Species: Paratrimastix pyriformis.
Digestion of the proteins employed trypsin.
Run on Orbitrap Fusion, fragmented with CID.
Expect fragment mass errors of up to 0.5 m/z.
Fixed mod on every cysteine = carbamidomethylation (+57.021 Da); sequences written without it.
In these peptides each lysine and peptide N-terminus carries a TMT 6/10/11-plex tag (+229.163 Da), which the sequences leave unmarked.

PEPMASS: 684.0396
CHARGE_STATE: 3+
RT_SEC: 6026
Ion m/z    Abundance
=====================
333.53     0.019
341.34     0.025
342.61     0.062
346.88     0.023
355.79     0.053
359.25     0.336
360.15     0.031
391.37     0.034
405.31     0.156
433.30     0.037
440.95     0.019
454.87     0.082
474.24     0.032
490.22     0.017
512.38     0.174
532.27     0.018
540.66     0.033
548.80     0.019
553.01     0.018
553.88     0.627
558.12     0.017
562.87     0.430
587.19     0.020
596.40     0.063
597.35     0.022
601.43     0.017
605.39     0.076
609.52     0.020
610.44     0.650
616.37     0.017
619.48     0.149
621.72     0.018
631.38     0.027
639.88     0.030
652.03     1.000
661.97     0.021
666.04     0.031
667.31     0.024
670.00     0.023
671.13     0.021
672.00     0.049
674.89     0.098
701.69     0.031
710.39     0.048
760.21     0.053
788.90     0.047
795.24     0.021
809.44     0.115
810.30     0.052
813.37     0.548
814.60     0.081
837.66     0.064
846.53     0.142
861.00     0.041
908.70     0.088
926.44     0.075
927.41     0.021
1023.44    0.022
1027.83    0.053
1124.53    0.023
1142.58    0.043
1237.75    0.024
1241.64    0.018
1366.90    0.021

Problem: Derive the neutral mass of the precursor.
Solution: Evaluating 3 × (m/z − 1.00728) gives 2049.097 Da.

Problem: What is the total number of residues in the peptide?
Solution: It has 16 residues.

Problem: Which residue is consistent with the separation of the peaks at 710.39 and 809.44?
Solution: A difference of 99.05 is observed; it matches valine (V), residue mass 99.07.

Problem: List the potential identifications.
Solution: EHTLVVDTIEPLDPSR
Conf.: 0.99

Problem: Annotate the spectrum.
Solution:
* 355.79 = b4++
* 359.25 = y3 or b1
* 405.31 = b5++
* 454.87 = b6++ or y8-H2O++
* 474.24 = y4
* 512.38 = b7++
* 553.88 = b8-H2O++
* 562.87 = b8++
* 610.44 = b9-H2O++
* 619.48 = b9++
* 667.31 = y6-NH3
* 674.89 = b10-H2O++
* 710.39 = b4
* 788.90 = b12++
* 809.44 = b5
* 810.30 = b5 isotope
* 813.37 = y7
* 846.53 = y15++ or b13++
* 908.70 = b6
* 926.44 = y8
* 927.41 = y8 isotope
* 1023.44 = b7
* 1142.58 = y10
* 1237.75 = b9
* 1241.64 = y11
* 1366.90 = b10

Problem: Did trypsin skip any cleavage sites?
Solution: Missed sites: 0.